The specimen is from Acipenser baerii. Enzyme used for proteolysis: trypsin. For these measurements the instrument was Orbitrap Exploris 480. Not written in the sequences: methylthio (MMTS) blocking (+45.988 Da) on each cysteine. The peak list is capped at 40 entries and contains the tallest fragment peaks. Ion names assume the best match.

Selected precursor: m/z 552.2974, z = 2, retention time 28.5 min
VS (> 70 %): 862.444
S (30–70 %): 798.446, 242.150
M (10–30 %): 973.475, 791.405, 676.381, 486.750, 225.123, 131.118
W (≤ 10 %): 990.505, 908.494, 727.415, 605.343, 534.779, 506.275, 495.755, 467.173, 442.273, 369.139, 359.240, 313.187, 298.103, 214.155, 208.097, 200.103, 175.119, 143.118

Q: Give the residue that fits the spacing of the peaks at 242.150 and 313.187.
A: Gap 71.037: alanine (A), residue mass 71.037.

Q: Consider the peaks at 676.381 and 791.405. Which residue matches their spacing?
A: Gap of 115.024 observed, consistent with residue mass 115.027 for aspartate (D).

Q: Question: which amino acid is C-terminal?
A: That is arginine (R).

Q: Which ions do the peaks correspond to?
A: y8 (862.444) | y8-CH4SO (798.446) | b2 (242.150) | y7 (791.405) | y9-H2O(2+) (486.750) | y6 (676.381) | y9-NH3 (973.475) | b2-NH3 (225.123) | y5 (605.343) | y4 (506.275) | y9 (990.505) | b3 (313.187) | y1 (175.119) | y9(2+) (495.755) | y3 (359.240) | a2 (214.155) | int. QA (200.103)

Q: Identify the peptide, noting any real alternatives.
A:
1) IQADAVM(ox)ALR (99%)

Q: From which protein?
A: Vitellogenin (EOD39_12989, A0A662YPP2, Acipenser ruthenus), residues 510 to 519 (other genes whose proteins hold it: 2).

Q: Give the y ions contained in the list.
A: y1, y3, y4, y5, y6, y7, y8 and y9.